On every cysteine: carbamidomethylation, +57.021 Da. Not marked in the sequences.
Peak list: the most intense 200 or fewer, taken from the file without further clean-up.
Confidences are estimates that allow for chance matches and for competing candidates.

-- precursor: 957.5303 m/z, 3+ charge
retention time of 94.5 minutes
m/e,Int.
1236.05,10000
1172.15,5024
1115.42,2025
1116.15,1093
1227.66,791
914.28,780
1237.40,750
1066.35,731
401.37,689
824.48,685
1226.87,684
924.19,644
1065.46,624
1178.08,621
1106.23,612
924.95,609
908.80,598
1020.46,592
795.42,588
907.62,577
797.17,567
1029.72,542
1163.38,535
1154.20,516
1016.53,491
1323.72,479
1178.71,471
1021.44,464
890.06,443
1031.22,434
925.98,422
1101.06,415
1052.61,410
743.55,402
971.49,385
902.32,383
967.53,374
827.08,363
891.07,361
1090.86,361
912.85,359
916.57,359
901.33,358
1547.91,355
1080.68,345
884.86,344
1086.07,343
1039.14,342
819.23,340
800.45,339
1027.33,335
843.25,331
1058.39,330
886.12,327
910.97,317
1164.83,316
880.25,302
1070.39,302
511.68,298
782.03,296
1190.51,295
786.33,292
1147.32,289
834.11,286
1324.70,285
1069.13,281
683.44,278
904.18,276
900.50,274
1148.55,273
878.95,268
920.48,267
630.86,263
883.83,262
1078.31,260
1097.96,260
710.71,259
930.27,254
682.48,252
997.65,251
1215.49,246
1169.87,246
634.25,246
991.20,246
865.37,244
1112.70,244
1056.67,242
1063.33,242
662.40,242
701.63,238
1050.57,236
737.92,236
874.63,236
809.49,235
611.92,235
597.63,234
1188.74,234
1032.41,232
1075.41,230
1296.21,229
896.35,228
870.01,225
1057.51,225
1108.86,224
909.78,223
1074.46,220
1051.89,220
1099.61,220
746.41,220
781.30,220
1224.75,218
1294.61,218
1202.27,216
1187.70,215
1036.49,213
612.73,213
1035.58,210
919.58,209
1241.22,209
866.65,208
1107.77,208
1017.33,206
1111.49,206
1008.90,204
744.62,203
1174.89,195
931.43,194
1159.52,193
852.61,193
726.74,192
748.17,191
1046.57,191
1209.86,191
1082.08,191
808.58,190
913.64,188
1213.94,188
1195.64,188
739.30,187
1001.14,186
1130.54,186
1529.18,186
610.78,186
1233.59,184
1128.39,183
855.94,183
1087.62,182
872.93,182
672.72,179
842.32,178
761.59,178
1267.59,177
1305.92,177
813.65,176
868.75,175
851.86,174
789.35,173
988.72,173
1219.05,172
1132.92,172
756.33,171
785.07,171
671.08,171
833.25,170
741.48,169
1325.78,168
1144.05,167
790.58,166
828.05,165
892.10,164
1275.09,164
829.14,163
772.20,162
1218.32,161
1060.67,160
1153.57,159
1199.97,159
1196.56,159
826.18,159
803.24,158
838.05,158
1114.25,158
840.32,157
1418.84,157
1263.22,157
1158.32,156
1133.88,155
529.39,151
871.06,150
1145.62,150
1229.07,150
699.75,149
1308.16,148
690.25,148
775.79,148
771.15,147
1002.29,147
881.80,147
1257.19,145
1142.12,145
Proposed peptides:
1. DIRVVVLEKAAEPGNHSVSGAVIQPTAL	high, 99%
Modifications: none
Chemical formula: C126H212N36O40
Calculated mass: 2869.5662 Da
Explained intensity: 19%
Bonds covered: 5 of 27
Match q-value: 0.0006
Organism: Schizosaccharomyces pombe
Observed mass: 2869.569 Da
Order taken from the database: D1-V6, L7-K9, A10-E12, P13-V22, I23-Q24, P25-L28
Fragment matches: b_6+ 682.48 | b_9+ 1052.61 | b_22++ 1115.42 | b_24++ 1236.05 | b_12+ 1323.72 | b_12+ isotope 1324.70 | y_16+ 1547.91

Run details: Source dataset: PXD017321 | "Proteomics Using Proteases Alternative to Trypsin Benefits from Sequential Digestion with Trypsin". Sample organism: Schizosaccharomyces pombe OY26. Recorded for this sample: strain: oy26; material: whole cell lysate; extract: in-gel digest with AspN. Peptides were generated by digestion with Asp-N. Instrument = LTQ Orbitrap Elite; fragmentation = CID. The fragment scans are low resolution (about ±0.5 m/z).